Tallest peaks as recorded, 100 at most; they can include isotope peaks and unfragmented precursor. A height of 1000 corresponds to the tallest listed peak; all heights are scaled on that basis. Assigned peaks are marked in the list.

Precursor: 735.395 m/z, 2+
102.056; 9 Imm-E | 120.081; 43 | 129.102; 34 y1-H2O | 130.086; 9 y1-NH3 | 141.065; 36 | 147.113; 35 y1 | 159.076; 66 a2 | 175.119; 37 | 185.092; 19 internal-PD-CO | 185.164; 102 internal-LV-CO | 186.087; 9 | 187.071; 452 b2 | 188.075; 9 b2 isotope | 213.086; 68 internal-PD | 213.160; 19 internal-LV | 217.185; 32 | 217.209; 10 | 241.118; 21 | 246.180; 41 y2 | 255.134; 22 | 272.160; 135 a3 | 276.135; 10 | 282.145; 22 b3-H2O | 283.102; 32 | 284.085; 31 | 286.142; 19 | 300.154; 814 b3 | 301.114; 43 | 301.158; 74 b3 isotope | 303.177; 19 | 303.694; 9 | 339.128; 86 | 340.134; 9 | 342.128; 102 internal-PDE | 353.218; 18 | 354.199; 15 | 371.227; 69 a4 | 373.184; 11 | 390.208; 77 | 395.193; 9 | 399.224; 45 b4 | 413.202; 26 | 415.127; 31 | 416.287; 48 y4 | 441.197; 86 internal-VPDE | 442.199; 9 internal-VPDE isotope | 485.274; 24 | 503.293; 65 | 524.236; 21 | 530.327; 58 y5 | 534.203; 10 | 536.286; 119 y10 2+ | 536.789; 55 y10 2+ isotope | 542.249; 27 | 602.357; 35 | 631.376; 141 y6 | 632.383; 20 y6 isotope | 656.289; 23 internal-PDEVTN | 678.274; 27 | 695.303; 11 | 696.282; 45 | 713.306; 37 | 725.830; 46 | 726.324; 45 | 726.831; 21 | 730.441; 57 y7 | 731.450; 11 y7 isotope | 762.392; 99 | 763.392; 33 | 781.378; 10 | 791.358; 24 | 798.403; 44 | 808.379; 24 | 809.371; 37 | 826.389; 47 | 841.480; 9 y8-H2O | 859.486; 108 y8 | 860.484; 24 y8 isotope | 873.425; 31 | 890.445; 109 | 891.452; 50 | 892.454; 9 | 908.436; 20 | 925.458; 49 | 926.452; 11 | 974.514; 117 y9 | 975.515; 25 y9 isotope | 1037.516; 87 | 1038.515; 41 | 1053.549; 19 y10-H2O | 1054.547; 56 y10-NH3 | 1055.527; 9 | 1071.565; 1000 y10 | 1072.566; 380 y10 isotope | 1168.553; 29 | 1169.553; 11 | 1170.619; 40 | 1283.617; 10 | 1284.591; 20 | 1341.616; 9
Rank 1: GELVPDEVTNGIVK, probability 99%
Formula: C64H108N16O23; Calculated mass: 1468.7773 Da; Share of listed intensity explained: 70%; Protein match: Adenylate kinase (adk, Q8DS33); Residues: 56-69

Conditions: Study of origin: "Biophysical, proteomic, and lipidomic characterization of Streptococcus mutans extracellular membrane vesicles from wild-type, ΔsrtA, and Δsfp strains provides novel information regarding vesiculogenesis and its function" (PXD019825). Source organism: Streptococcus mutans serotype C. The sample: material: cytoplasmic membrane; medium: Terleckyj defined medium; genotype: srtA deletion. Proteins were digested with trypsin. The mass spectrometer used for acquisition was Q Exactive HF.